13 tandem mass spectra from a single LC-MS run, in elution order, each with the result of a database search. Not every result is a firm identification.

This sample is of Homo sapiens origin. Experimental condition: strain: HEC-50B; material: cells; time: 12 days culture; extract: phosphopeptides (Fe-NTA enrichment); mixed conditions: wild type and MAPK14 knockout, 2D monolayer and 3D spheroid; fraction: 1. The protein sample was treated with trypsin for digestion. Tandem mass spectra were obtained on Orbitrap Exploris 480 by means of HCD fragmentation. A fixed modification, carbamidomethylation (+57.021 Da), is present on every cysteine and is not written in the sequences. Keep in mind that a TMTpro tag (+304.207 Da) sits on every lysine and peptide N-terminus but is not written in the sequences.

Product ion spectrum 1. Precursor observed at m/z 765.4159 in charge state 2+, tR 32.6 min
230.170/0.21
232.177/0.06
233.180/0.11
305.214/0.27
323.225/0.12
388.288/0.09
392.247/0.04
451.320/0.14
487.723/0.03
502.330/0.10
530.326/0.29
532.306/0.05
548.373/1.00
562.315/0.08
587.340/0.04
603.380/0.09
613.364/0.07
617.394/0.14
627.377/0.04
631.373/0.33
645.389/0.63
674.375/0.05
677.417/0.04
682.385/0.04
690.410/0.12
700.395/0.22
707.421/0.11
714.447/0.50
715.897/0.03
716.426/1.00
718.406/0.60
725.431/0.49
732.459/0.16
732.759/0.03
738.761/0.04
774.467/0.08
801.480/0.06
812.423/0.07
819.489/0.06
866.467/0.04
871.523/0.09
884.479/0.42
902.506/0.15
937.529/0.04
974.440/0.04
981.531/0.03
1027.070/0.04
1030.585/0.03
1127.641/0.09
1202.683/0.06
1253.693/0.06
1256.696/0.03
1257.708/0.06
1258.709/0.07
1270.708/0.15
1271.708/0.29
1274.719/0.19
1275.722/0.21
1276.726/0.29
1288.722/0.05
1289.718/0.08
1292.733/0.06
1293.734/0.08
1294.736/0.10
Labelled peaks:
* 451.32 = y1 +K
* 548.37 = y2 +P
* 812.42 = y4 +PS[+79.9663]
* 530.33 = b2 +PQ
* 631.37 = b3 +T
* 718.41 = b4 +S
* 617.39 = y3-H3PO4
* 714.45 = y4-H3PO4
* 801.48 = y5-H3PO4
* 1030.59 = y7-H3PO4
* 613.36 = b3-H2O
* 700.40 = b4-H2O
* 884.48 = b6-H3PO4
* 981.53 = b7-H3PO4
* 502.33 = a2
* 603.38 = a3
* 690.41 = a4
* 716.43 = p-H3PO4(2+)
* 305.21 = tag ion
Best candidate: PQTSPS[+79.9663]PK
Probability: 99%
Lower-ranked matches: nothing close
Mods: phosphorylation on S6
Molecular formula: C52[13C]14H111N12[15N]4O22P
Matched intensity: 53%
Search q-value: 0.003

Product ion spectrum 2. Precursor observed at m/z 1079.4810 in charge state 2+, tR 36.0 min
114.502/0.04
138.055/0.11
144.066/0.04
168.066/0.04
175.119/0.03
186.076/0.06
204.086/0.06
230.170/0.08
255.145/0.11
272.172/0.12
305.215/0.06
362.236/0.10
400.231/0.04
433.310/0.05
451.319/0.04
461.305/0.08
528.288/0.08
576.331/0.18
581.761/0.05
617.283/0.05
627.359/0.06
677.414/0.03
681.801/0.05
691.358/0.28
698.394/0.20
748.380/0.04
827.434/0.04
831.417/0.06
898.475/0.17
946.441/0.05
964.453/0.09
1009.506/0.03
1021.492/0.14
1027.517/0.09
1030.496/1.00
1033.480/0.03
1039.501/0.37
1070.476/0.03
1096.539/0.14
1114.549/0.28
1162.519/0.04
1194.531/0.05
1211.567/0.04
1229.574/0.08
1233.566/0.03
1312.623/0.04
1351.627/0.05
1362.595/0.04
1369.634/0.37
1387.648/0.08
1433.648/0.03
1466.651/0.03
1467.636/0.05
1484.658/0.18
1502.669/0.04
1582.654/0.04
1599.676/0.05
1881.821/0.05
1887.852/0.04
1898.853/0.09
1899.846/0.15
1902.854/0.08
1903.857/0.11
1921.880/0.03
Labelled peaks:
* 175.12 = y1 +R
* 272.17 = y2 +P
* 400.23 = y3 +Q
* 528.29 = y4 +Q
* 627.36 = y5 +V
* 698.39 = y6 +A
* 827.43 = y7 +E
* 898.48 = y8 +A
* 1027.52 = y9 +E
* 362.24 = b1 +G
* 461.31 = b2 +V
* 576.33 = b3 +D
* 691.36 = b4 +D
* 748.38 = b5 +G
* 964.45 = b7 +TD
* 255.15 = y2-NH3
* 1009.51 = y9-H2O
* 1096.54 = y10-H3PO4
* 1211.57 = y11-H3PO4
* 1312.62 = y12-H3PO4
* 1369.63 = y13-H3PO4
* 1484.66 = y14-H3PO4
* 1599.68 = y15-H3PO4
* 831.42 = b6-H2O
* 946.44 = b7-H2O
* 1033.48 = b8-H3PO4
* 1162.52 = b9-H3PO4
* 1233.57 = b10-H3PO4
* 1362.60 = b11-H3PO4
* 1433.65 = b12-H3PO4
* 433.31 = a2
* 1030.50 = p-H3PO4(2+)
* 1070.48 = p-H2O(2+)
* 305.22 = tag ion
Best candidate: GVDDGTDS[+79.9663]EAEAVQQPR
Probability: 60%
Lower-ranked matches: GVDDGT[+79.9663]DSEAEAVQQPR - 35%

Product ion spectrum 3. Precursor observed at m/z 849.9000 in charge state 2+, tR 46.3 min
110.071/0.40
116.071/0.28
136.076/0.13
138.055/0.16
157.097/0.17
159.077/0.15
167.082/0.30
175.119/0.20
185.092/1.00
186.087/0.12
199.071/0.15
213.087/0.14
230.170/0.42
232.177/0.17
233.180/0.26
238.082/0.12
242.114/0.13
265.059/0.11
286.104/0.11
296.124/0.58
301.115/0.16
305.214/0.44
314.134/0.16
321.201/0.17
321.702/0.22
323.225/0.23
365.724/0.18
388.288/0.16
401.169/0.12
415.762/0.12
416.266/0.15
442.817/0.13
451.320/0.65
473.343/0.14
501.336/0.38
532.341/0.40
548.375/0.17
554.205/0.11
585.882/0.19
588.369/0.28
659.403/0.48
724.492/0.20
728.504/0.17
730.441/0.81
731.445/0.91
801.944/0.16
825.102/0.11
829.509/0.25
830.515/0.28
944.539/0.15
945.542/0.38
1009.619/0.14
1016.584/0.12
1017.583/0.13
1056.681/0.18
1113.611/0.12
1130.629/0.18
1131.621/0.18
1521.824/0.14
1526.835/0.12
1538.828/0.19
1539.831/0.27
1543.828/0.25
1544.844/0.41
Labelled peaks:
* 116.07 = y1 +P
* 501.34 = b2 +PV
* 588.37 = b3 +S
* 659.40 = b4 +A
* 730.44 = b5 +A
* 829.51 = b6 +V
* 944.54 = b7 +D
* 185.09 = y2-H3PO4
* 265.06 = y2-H2O
* 314.13 = y3-H3PO4
* 401.17 = y4-H3PO4
* 473.34 = a2
* 301.12 = DAN internal
* 305.21 = tag ion
Best candidate: PVSAAVDANASES[+79.9663]P
Probability: 98%
Lower-ranked matches: nothing close
Mods: phosphorylation on S13
Molecular formula: C62[13C]7H113N16[15N]2O29P
Matched intensity: 30%

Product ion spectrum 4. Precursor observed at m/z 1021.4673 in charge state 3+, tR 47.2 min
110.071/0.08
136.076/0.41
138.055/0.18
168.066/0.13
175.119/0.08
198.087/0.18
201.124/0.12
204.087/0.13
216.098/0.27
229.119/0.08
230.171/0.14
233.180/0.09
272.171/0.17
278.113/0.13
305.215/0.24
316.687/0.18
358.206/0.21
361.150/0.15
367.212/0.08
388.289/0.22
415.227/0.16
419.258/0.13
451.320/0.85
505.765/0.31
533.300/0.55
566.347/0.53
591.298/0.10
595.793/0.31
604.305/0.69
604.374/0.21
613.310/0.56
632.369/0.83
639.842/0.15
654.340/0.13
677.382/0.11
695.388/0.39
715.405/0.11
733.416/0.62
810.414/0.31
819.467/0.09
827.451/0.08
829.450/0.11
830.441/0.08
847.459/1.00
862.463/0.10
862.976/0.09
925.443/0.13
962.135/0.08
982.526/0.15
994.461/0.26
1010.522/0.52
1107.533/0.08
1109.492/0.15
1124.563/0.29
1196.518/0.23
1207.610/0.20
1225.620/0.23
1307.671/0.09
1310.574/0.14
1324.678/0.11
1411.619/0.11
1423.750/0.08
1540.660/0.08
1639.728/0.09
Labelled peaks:
* 451.32 = y1 +K
* 566.35 = y2 +D
* 695.39 = y3 +E
* 810.41 = y4 +D
* 925.44 = y5 +D
* 419.26 = b1 +N
* 533.30 = b2 +N
* 632.37 = b3 +V
* 733.42 = b4 +T
* 847.46 = b5 +N
* 1010.52 = b6 +Y
* 1124.56 = b7 +N
* 1225.62 = b8 +T
* 1324.68 = b9 +V
* 1423.75 = b10 +V
* 677.38 = y3-H2O
* 994.46 = y6-H3PO4
* 1109.49 = y7-H3PO4
* 1196.52 = y8-H3PO4
* 1310.57 = y9-H3PO4
* 1411.62 = y10-H3PO4
* 1540.66 = y11-H3PO4
* 1639.73 = y12-H3PO4
* 715.41 = b4-H2O
* 829.45 = b5-H2O
* 1107.53 = b7-NH3
* 1207.61 = b8-H2O
* 604.37 = a3
* 819.47 = a5
* 982.53 = a6
* 198.09 = TN-H2O internal
* 201.12 = VT internal
* 216.10 = TN internal
* 229.12 = VE internal
* 278.11 = NY internal
* 136.08 = Imm-Y
* 305.22 = tag ion
Best candidate: NNVTNYNTVVETNSDS[+79.9663]DDEDK with an M+1 precursor
Probability: 98%
Lower-ranked matches: nothing close
Mods: phosphorylation on S16
Molecular formula: C110[13C]14H196N29[15N]4O54P
Matched intensity: 68%
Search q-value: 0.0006

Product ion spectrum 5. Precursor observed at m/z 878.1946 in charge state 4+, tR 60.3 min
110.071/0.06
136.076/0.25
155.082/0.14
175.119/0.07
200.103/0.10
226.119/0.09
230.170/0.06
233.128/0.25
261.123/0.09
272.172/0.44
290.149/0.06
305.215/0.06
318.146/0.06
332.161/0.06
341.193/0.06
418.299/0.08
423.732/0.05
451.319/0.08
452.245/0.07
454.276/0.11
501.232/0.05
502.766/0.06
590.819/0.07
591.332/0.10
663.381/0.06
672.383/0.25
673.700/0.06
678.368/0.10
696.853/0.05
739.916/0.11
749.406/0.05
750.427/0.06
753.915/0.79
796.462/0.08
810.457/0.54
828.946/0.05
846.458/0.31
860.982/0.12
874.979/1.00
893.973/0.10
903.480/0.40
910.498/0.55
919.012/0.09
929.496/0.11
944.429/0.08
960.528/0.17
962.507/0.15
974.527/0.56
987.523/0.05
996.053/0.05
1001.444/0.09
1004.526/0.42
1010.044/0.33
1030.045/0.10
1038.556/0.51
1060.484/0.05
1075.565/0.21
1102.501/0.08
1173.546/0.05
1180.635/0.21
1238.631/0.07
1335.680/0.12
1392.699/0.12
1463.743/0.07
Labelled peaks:
* 175.12 = y1 +R
* 272.17 = y2 +P
* 944.43 = y8
* 501.23 = y9(2+) +G
* 1102.50 = y10 +T
* 1173.55 = y11 +A
* 418.30 = b1 +L
* 672.38 = b10(2+)
* 753.92 = b11(2+) +Y
* 810.46 = b12(2+) +L
* 874.98 = b13(2+) +E
* 910.50 = b14(2+) +A
* 974.53 = b15(2+) +Q
* 1010.04 = b16(2+) +A
* 1038.56 = b17(2+) +G
* 341.19 = y3-H3PO4
* 454.28 = y4-H3PO4
* 591.33 = y5-H3PO4
* 678.37 = y6-H3PO4
* 749.41 = y7-H3PO4
* 846.46 = y8-H3PO4
* 423.73 = y8-H3PO4(2+)
* 903.48 = y9-H3PO4
* 452.25 = y9-H3PO4(2+)
* 1004.53 = y10-H3PO4
* 502.77 = y10-H3PO4(2+)
* 1075.57 = y11-H3PO4
* 1238.63 = y12-H3PO4
* 1335.68 = y13-H3PO4
* 1392.70 = y14-H3PO4
* 696.85 = y14-H3PO4(2+)
* 1463.74 = y15-H3PO4
* 663.38 = b10-H2O(2+)
* 1030.05 = b17-NH3(2+)
* 155.08 = GP internal
* 200.10 = AQ internal
* 226.12 = PAG internal
* 233.13 = PY-CO internal
* 261.12 = PY internal
* 318.15 = GPY internal
* 332.16 = PYA internal
* 110.07 = Imm-H
* 136.08 = Imm-Y
* 305.22 = tag ion
Best candidate: LSLQERPAGSYLEAQAGPYATGPASHIS[+79.9663]PR with an M+1 precursor
Probability: 99%
Lower-ranked matches: nothing close
Mods: phosphorylation on S28
Molecular formula: C145[13C]7H240N41[15N]2O50P
Matched intensity: 83%
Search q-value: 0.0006

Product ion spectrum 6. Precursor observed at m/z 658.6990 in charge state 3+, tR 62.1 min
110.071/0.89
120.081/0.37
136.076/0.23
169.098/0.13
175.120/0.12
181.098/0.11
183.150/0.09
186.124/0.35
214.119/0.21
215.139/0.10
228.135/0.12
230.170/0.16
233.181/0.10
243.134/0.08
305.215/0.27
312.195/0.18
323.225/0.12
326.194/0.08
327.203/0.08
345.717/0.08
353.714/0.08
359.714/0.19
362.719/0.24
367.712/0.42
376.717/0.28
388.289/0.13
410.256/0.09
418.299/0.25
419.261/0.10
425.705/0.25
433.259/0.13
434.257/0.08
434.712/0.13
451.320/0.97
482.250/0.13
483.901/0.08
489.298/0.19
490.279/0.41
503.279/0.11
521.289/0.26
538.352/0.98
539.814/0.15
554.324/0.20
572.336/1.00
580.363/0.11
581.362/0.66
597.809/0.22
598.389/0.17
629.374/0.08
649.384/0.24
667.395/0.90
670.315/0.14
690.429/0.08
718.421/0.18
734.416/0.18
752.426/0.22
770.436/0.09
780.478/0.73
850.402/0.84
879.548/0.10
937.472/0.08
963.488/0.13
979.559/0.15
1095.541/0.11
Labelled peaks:
* 451.32 = y1 +K
* 538.35 = y2 +S
* 667.40 = y3 +E
* 780.48 = y4 +L
* 879.55 = y5 +V
* 489.30 = b2 +PS
* 670.32 = b3 +T[+79.9663]
* 1095.54 = b7
* 649.38 = y3-H2O
* 572.34 = b3-H3PO4
* 770.44 = b5-H3PO4
* 850.40 = b5-H2O
* 963.49 = b6-H2O
* 327.20 = INV internal
* 305.22 = tag ion
Best candidate: PST[+79.9663]PTINVLESK
Probability: 95%
Lower-ranked matches: nothing close
Mods: phosphorylation on T3
Molecular formula: C72[13C]14H147N16[15N]4O29P
Matched intensity: 42%
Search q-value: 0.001

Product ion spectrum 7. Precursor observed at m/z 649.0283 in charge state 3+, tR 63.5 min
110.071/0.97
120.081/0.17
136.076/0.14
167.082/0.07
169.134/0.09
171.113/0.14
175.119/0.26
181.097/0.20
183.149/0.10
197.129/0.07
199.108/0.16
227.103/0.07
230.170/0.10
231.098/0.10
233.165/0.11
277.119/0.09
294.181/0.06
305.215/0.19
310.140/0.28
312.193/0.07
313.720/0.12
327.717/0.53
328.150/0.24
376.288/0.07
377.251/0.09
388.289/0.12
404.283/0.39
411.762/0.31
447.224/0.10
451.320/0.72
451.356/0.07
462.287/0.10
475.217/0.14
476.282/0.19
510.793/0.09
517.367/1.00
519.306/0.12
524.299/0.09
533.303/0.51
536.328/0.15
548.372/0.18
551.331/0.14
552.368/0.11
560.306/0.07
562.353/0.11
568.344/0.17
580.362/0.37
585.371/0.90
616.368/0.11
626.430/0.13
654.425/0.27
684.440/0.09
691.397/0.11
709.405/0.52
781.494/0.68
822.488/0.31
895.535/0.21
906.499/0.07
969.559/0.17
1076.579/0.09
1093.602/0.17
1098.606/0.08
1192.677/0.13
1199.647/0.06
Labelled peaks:
* 175.12 = y1 +R
* 585.37 = y5
* 684.44 = y6 +V
* 781.49 = y7 +P
* 895.54 = y8 +N
* 404.28 = b1 +V
* 517.37 = b2 +L
* 654.43 = b3 +H
* 327.72 = b3(2+)
* 377.25 = b4(2+) +V
* 568.34 = y5-NH3
* 1093.60 = y10-H3PO4
* 1192.68 = y11-H3PO4
* 411.76 = b5-H3PO4(2+)
* 476.28 = b6-H3PO4(2+)
* 533.30 = b7-H3PO4(2+)
* 376.29 = a1
* 626.43 = a3
* 169.13 = PV-CO internal
* 197.13 = PV internal
* 294.18 = PVP internal
* 312.19 = PLT internal
* 110.07 = Imm-H
* 305.22 = tag ion
Best candidate: VLHVS[+79.9663]ENPVPLTVR with an M+1 precursor
Probability: 99%
Lower-ranked matches: nothing close
Mods: phosphorylation on S5
Molecular formula: C78[13C]7H144N21[15N]2O26P
Matched intensity: 55%
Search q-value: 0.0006

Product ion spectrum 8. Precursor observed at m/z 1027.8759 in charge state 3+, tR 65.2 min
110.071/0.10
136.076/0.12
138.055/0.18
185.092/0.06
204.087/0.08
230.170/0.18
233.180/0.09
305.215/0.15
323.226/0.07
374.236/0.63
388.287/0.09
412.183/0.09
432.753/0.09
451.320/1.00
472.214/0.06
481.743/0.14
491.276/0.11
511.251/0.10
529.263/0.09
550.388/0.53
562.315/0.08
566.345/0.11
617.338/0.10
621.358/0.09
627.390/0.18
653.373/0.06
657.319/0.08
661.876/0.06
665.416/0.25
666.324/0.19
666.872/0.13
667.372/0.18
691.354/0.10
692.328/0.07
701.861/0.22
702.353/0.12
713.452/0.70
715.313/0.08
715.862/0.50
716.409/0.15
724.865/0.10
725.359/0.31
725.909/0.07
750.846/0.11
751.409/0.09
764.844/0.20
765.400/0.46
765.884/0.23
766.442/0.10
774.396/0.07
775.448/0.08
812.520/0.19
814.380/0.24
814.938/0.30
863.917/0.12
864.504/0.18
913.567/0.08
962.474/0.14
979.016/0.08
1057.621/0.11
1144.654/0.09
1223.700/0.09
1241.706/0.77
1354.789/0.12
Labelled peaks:
* 451.32 = y1 +K
* 550.39 = y2 +V
* 713.45 = y3 +Y
* 812.52 = y4 +V
* 913.57 = y5 +T
* 1057.62 = y7 +GS
* 1144.65 = y8 +S
* 1241.71 = y9 +P
* 621.36 = y9(2+)
* 1354.79 = y10 +L
* 472.21 = b1 +S[+79.9663]
* 715.31 = b10(2+)
* 764.84 = b11(2+) +V
* 814.38 = b12(2+) +V
* 863.92 = b13(2+) +V
* 1223.70 = y9-H2O
* 627.39 = b3-H3PO4
* 962.47 = b6-H3PO4
* 481.74 = b6-H3PO4(2+)
* 666.32 = b10-H3PO4(2+)
* 715.86 = b11-H3PO4(2+)
* 765.40 = b12-H3PO4(2+)
* 185.09 = PS internal
* 529.26 = PSGSTV internal
* 136.08 = Imm-Y
* 305.22 = tag ion
Best candidate: S[+79.9663]PRPAS[+79.9663]PASNVVVLPSGSTVYVK with an M+1 precursor
Probability: 99%
Lower-ranked matches: nothing close
Mods: phosphorylation on S1 and phosphorylation on S6
Molecular formula: C119[13C]14H222N30[15N]4O44P2
Matched intensity: 55%
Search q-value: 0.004

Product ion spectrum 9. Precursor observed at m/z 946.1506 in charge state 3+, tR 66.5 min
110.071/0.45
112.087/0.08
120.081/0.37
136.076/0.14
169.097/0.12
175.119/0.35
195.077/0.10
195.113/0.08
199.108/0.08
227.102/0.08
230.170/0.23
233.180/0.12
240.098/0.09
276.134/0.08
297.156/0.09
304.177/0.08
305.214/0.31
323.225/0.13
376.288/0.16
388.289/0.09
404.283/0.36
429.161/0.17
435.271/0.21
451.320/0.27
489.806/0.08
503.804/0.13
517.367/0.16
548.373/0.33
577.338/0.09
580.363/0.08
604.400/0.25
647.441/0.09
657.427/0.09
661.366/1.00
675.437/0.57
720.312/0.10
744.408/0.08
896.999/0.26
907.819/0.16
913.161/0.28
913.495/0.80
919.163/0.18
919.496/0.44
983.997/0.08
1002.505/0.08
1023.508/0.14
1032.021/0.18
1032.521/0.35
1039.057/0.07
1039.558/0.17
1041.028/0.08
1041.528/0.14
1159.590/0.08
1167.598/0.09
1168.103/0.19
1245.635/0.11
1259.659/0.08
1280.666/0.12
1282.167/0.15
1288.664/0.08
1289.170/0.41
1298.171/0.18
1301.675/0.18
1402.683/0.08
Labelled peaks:
* 175.12 = y1 +R
* 435.27 = y3 +FL
* 661.37 = y5 +PE
* 404.28 = b1 +V
* 517.37 = b2 +L
* 604.40 = b3 +S
* 675.44 = b4 +A
* 503.80 = b7(2+) +PPH
* 577.34 = b8(2+) +F
* 919.50 = b14(2+)
* 744.41 = y6-H3PO4
* 1032.02 = y17-H3PO4(2+)
* 1167.60 = y20-H3PO4(2+)
* 657.43 = b4-H2O
* 1039.06 = b16-H3PO4(2+)
* 376.29 = a1
* 647.44 = a4
* 913.16 = p-H3PO4(3+)
* 169.10 = AP internal
* 195.11 = PP internal
* 199.11 = PE-CO internal
* 227.10 = PE internal
* 110.07 = Imm-H
* 112.09 = Imm-R-NH3
* 120.08 = Imm-F
* 305.21 = tag ion
* 913.50 = p-H3PO4(3+) iso1
* 1032.52 = y17-H3PO4(2+) iso1
* 1039.56 = b16-H3PO4(2+) iso1
* 1168.10 = y20-H3PO4(2+) iso1
Best candidate: VLSAPPHFHFGQTNRT[+79.9663]PEFLR with an M+1 precursor
Probability: 90%
Lower-ranked matches: VLSAPPHFHFGQTN[+0.9840]RT[+79.9663]PEFLR - 5%
Mods: phosphorylation on T16
Molecular formula: C121[13C]7H193N34[15N]2O35P
Matched intensity: 62%
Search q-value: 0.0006

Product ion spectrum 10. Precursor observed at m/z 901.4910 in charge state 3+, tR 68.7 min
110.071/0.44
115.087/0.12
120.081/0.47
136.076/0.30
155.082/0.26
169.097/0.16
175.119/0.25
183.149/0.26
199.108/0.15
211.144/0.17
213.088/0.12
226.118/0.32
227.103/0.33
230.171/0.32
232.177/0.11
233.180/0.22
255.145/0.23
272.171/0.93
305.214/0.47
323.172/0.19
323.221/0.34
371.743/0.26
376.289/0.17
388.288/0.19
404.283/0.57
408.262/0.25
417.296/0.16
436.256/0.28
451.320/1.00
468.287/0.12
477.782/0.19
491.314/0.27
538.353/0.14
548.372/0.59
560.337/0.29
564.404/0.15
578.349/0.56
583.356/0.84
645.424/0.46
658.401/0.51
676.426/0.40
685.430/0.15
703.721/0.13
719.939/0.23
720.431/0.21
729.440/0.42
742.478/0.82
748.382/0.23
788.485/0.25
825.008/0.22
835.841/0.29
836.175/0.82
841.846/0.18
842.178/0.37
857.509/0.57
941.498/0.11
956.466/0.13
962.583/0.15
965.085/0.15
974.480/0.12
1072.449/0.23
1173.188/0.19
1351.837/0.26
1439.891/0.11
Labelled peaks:
* 175.12 = y1 +R
* 272.17 = y2 +P
* 583.36 = y5 +PTI
* 404.28 = b1 +V
* 491.31 = b2 +S
* 578.35 = b3 +S
* 788.49 = b5 +PL
* 255.15 = y2-NH3
* 1351.84 = y10-H3PO4
* 676.43 = y10-H3PO4(2+)
* 719.94 = y11-H3PO4(2+)
* 825.01 = y13-H3PO4(2+)
* 560.34 = b3-H2O
* 857.51 = b6-H3PO4
* 376.29 = a1
* 305.21 = tag ion
Best candidate: VSSPLS[+79.9663]PLSPGIKS[+79.9663]PTIPR with an M+1 precursor
Probability: 85%
Lower-ranked matches: VSSPLS[+79.9663]PLS[+79.9663]PGIKSPTIPR with an M+1 precursor - 5%
Mods: phosphorylation on S6 and phosphorylation on S14
Molecular formula: C103[13C]14H201N25[15N]4O38P2
Matched intensity: 33%

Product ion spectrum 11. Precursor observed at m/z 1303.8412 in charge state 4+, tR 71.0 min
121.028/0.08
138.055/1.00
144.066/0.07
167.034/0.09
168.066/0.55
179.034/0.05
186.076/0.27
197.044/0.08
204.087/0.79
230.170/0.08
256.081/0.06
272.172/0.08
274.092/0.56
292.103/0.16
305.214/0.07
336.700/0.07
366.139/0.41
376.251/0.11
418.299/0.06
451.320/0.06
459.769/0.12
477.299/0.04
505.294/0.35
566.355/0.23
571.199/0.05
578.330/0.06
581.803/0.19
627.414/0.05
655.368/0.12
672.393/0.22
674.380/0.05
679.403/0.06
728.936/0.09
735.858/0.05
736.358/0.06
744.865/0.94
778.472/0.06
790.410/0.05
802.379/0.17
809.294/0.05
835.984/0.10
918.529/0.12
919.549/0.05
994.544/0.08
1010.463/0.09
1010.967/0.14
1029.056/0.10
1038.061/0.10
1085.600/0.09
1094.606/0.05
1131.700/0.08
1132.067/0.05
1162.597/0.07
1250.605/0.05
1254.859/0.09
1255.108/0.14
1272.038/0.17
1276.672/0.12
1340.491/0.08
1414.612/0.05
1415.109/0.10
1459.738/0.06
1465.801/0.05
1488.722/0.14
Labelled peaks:
* 272.17 = y2 +PR
* 672.39 = y5 +PFR
* 336.70 = y5(2+)
* 918.53 = y7 +FV
* 459.77 = y7(2+)
* 1162.60 = y9 +ED
* 581.80 = y9(2+)
* 1488.72 = y12 +PND
* 744.87 = y12(2+)
* 802.38 = y13(2+) +D
* 1010.46 = y17(2+)
* 376.25 = b1 +A
* 505.29 = b2 +E
* 1131.70 = b5 +PPK
* 566.36 = b5(2+)
* 679.40 = b7(2+) +PE
* 728.94 = b8(2+) +V
* 778.47 = b9(2+) +V
* 835.98 = b10(2+) +D
* 994.54 = b13(2+) +STE
* 1038.06 = b14(2+) +S
* 1094.61 = b15(2+) +I
* 655.37 = y5-NH3
* 735.86 = y12-H2O(2+)
* 736.36 = y12-NH3(2+)
* 1029.06 = b14-H2O(2+)
* 1085.60 = b15-H2O(2+)
* 477.30 = a2
* 571.20 = PNDED internal
* 627.41 = PPK internal
* 305.21 = tag ion
* 1010.97 = y17(2+) iso1
Best candidate: AEPPKPEVVDSTESIPVS[+79.9663]DEDS[+79.9663]DAMVDDPNDEDFVPFRPR with an M+1 precursor
Probability: 35%
Lower-ranked matches: AEPPKPEVVDSTES[+79.9663]IPVS[+79.9663]DEDSDAMVDDPNDEDFVPFRPR with an M+1 precursor - 15%; AEPPKPEVVDSTES[+79.9663]IPVSDEDS[+79.9663]DAMVDDPNDEDFVPFRPR with an M+1 precursor - 15%; AEPPKPEVVDS[+79.9663]TESIPVS[+79.9663]DEDSDAMVDDPNDEDFVPFRPR with an M+1 precursor - 5%

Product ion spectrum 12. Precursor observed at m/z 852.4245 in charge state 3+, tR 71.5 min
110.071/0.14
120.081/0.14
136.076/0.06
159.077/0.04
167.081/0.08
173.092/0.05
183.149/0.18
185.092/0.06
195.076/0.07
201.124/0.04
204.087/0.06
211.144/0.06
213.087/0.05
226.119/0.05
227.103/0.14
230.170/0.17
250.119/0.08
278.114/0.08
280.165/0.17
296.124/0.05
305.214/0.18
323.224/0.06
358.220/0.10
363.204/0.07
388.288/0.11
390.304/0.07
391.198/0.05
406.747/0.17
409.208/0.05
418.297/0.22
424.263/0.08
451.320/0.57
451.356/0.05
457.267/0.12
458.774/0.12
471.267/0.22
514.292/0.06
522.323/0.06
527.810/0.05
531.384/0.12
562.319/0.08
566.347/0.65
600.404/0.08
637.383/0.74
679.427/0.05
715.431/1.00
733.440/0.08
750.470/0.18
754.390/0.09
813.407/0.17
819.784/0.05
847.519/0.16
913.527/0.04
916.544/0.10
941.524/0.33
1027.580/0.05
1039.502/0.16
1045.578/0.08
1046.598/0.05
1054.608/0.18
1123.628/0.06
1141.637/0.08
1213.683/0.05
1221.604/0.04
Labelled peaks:
* 451.32 = y1 +K
* 566.35 = y2 +D
* 637.38 = y3 +A
* 750.47 = y4 +L
* 847.52 = y5 +P
* 424.26 = y5(2+)
* 418.30 = b1 +L
* 531.38 = b2 +L
* 813.41 = b4 +S[+79.9663]D
* 1039.50 = b6 +PE
* 733.44 = y4-NH3
* 916.54 = y6-H3PO4
* 458.77 = y6-H3PO4(2+)
* 1045.58 = y7-H3PO4
* 600.40 = b3-H3PO4
* 715.43 = b4-H3PO4
* 941.52 = b6-H3PO4
* 1054.61 = b7-H3PO4
* 1141.64 = b8-H3PO4
* 1221.60 = b8-H2O
* 390.30 = a1
* 159.08 = SA internal
* 173.09 = AT internal
* 183.15 = PL-CO internal
* 185.09 = DP-CO internal
* 201.12 = LS internal
* 211.14 = PL internal
* 213.09 = DP internal
* 227.10 = PE internal
* 305.21 = tag ion
Best candidate: LLS[+79.9663]DPELSATES[+79.9663]PLADK with an M+1 precursor
Probability: 98%
Lower-ranked matches: nothing close
Mods: phosphorylation on S3 and phosphorylation on S12
Molecular formula: C93[13C]14H180N20[15N]4O42P2
Matched intensity: 68%

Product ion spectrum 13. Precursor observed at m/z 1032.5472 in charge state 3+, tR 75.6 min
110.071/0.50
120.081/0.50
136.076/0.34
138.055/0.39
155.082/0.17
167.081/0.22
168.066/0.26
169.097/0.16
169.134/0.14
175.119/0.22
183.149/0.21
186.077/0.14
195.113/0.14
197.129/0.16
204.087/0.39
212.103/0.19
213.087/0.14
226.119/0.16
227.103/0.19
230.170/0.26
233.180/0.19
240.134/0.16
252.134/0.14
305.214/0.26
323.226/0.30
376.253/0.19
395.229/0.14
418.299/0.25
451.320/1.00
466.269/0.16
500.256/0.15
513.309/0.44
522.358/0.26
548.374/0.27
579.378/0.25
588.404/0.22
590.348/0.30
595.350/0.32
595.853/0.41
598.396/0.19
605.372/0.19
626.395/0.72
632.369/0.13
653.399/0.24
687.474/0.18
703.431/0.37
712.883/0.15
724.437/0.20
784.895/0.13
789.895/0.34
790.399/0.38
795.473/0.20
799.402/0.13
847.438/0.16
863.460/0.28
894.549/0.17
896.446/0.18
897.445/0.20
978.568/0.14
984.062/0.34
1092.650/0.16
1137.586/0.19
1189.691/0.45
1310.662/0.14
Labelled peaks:
* 451.32 = y1 +K
* 522.36 = y2 +A
* 653.40 = y3 +M
* 724.44 = y4 +A
* 795.47 = y5 +A
* 1092.65 = y8 +PSL
* 1189.69 = y9 +P
* 595.35 = y9(2+)
* 376.25 = b1 +A
* 513.31 = b2 +H
* 626.40 = b3 +L
* 978.57 = y7-NH3
* 598.40 = a3
* 395.23 = LPPS internal
* 466.27 = PPSLA internal
* 110.07 = Imm-H
* 305.21 = tag ion
* 595.85 = y9(2+) iso1
Best candidate: AHLPLGQS[+79.9663]NSCGSVLPPSLAAMAK with an M+1 precursor
Probability: 35%
Lower-ranked matches: AHLPLGQSNS[+79.9663]CGSVLPPSLAAMAK with an M+1 precursor - 30%; AHLPLGQSNSCGS[+79.9663]VLPPSLAAMAK with an M+1 precursor - 25%